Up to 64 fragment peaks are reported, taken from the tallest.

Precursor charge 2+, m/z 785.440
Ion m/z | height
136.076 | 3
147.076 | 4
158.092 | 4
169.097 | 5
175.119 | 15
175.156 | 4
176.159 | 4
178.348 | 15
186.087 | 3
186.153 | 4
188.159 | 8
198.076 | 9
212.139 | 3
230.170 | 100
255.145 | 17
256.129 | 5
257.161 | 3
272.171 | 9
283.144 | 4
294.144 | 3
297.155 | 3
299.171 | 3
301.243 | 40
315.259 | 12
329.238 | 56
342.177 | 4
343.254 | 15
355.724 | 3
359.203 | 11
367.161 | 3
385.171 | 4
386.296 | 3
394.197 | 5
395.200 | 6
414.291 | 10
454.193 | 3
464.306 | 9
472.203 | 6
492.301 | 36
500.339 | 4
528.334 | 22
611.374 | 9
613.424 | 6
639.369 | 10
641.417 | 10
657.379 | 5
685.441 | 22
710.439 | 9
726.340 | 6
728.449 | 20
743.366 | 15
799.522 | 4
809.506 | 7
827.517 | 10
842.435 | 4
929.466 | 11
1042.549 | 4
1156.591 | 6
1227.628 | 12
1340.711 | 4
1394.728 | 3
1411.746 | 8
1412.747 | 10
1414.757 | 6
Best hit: (+229.16)-LANISVPASESPR 99%
Theoretical neutral mass: 1568.8725 Da; Matched intensity: 54%; Neutral mass: 1568.865 Da; Order not shown by the fragments: P7-E10
Ions assigned: 230.170 [tag ion], 528.334 [b3], 728.449 [b5], 255.145 [y2-NH3], 343.254 [b1], 175.119 [y1], 743.366 [y7], 1227.628 [y12], 315.259 [a1], 359.203 [y3], 929.466 [y9], 641.417 [b4], 414.291 [b2], 827.517 [b6], 710.439 [b5-H2O], 272.171 [y2], 809.506 [b6-H2O], 726.340 [y7-NH3], 613.424 [a4], 472.203 [int. PASES], 1156.591 [y11], 256.129 [int. PAS], 500.339 [a3], 158.092 [y1-NH3], 842.435 [y8], 342.177 [y3-NH3], 799.522 [a6], 1042.549 [y10], 385.171 [int. PASE], 299.171 [int. ANI], 386.296 [a2]

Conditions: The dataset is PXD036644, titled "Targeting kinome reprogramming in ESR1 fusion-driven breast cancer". Organisms in this study: Homo sapiens and Mus musculus. Recorded for this sample: material: patient-derived xenograft tumor; clinical group: ER-positive breast cancer; fraction: 05. For digestion, trypsin was used. Fragmentation by HCD; spectra measured on LTQ Orbitrap.